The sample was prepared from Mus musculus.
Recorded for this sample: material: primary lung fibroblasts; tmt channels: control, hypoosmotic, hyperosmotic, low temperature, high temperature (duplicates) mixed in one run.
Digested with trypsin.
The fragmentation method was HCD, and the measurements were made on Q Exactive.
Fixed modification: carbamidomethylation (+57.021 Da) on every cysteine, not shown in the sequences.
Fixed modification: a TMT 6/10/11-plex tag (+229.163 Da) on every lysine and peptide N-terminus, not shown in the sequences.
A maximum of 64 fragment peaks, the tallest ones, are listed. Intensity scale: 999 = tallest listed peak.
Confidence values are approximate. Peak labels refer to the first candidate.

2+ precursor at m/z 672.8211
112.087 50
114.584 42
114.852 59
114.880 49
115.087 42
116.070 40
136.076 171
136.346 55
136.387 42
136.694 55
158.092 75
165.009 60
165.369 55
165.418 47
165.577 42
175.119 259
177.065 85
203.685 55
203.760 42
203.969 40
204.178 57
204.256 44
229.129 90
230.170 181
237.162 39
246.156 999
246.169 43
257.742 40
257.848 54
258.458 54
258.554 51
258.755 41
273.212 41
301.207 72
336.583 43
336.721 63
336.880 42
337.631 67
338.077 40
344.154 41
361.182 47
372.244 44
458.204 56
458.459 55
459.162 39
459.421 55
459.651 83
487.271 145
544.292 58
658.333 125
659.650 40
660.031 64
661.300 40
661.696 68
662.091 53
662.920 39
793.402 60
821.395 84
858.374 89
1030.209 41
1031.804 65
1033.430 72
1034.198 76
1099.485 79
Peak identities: {"112.087": "imm R-NH3", "136.076": "imm Y", "158.092": "y1-NH3+", "175.119": "y1+", "229.129": "y2-NH3+", "230.170": "intact tag", "246.156": "y2+", "273.212": "a1+", "301.207": "b1+", "344.154": "y5++", "361.182": "y3+", "372.244": "b2+", "487.271": "b3+", "544.292": "b4+", "658.333": "b5+", "793.402": "a6+", "821.395": "b6+", "858.374": "y7+", "1099.485": "b8+"}
Peptide: AADGNYYN[Deamidated]AR
Conf.: 0.99
Chemical formula: C55[13C]4H86N15[15N]O20; Matched intensity: 54%; Backbone bonds with an ion: 9 of 9; Neutral mass: 1343.628 Da; Stretches of unproven order: none